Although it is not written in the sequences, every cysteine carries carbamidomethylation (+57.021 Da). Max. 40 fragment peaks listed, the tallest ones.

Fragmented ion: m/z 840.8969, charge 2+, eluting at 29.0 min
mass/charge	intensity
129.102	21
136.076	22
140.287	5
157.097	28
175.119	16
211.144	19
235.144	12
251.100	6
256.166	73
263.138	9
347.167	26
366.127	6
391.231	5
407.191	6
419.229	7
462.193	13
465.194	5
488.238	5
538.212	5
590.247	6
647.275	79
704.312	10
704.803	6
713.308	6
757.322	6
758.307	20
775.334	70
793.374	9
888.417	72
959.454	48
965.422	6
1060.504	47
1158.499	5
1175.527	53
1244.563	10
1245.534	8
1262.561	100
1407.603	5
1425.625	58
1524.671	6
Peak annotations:
y1	175.12
y3	347.17
y4	462.19
y5	590.25
y6	647.28
y7	775.33
y8	888.42
y9	959.45
y10	1060.50
y11	1175.53
y12	1262.56
y13	1425.63
b2	157.10
b3	256.17
b4	419.23
b8	793.37
y7-H2O	757.32
y7-NH3	758.31
y11-NH3	1158.50
y12-NH3	1245.53
y13-H2O	1407.60
y13-NH3++	704.80
a2	129.10
internal VY-CO	235.14
internal VY	263.14
internal YSD	366.13
imm Y	136.08
Best match: GVVYSDTALQGQDGDR, very strong, 99%
Mods: none
Chemical formula: C69H109N21O28
Theoretical neutral mass: 1679.7751 Da
Observed mass: 1679.779 Da
Residues whose order the peaks leave open: G1-V2, G14-D15

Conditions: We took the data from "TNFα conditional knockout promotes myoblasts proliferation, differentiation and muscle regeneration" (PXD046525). The sample was prepared from Mus musculus. The sample: material: primary myoblasts; genotype: floxed control (Tnf flox); time: 2 days differentiation; extract: cytoplasmic protein fraction. The protease here was trypsin. Spectra were recorded on Orbitrap Exploris 480 using HCD fragmentation.